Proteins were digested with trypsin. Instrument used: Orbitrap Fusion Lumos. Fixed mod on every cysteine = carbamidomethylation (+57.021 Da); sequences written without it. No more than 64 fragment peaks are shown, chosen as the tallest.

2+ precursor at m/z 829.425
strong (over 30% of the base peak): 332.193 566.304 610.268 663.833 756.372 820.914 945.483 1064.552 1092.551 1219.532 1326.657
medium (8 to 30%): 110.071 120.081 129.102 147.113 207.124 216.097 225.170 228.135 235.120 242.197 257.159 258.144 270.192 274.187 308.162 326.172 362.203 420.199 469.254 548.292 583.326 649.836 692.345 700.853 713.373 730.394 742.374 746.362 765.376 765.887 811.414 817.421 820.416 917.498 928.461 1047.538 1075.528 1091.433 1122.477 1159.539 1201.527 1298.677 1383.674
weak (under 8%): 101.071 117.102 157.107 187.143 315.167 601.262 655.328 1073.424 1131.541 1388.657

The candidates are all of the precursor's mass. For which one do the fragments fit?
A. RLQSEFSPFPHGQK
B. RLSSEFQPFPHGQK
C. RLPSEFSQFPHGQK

Candidate C: RLPSEFSQFPHGQK.

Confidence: 99%
Ion assignments: y1 (147.113), y3 (332.193), y4 (469.254), y5 (566.304), y6 (713.373), y8 (928.461), y9 (1075.528), y12 (1388.657), b2 (270.192), b6 (730.394), b7 (817.421), b8 (945.483), b9 (1092.551), b11 (1326.657), b11(2+) (663.833), b12 (1383.674), b12(2+) (692.345), b13(2+) (756.372), y1-H2O (129.102), y2-H2O (257.159), y2-NH3 (258.144), y3-NH3 (315.167), y13-H2O(2+) (742.374), a2 (242.197), a9 (1064.552), precursor-H2O(2+) (820.416), precursor-NH3(2+) (820.914), int(PH-CO) (207.124), int(SQ) (216.097), int(PH) (235.120), int(PHGQ) (420.199), imm Q (101.071), imm H (110.071), imm F (120.081)